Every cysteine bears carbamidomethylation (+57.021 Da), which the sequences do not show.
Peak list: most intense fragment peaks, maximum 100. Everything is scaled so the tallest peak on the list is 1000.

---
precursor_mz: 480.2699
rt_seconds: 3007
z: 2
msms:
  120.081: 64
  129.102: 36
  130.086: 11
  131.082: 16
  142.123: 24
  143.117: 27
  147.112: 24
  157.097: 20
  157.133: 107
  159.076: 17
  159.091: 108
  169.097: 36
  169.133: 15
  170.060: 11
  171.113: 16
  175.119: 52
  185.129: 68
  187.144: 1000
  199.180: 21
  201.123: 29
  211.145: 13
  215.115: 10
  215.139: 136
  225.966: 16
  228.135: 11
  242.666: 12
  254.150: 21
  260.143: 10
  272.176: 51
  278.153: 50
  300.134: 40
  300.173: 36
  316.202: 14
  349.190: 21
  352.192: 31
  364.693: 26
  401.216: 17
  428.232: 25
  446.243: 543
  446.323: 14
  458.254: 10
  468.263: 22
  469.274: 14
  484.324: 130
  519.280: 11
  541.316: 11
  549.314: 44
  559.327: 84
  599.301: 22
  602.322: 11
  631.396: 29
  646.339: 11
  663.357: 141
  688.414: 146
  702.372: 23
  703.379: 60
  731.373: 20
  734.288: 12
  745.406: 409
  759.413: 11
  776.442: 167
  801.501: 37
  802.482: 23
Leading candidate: TIWLPAMK (prob. 90%)
Formula: C46H74N10O10S
Calculated mass: 958.5310 Da
Mass error: -6.0 ppm
Explained intensity: 63%
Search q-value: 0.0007
Peak identities: 129.102 y1-H2O, 130.086 y1-NH3, 147.112 y1, 159.091 immonium W, 169.097 internal PA, 187.144 a2, 211.145 internal LP, 215.115 y4-NH3^2+, 215.139 b2, 260.143 y2-H2O, 272.176 internal IW-CO, 278.153 y2, 300.173 internal IW, 349.190 y3, 364.693 y6-NH3^2+, 401.216 b3, 428.232 y4-H2O, 446.243 y4, 468.263 internal WLPA, 559.327 y5, 745.406 y6

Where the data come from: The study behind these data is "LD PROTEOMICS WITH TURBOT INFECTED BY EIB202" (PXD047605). Material from Scophthalmus maximus was analysed. Conditions of this sample: material: liver lipid droplets; time: 48 hours post-injection; treatment: PBS injection (control). The protease used was trypsin. Recorded with HCD fragmentation (instrument: Q Exactive HF).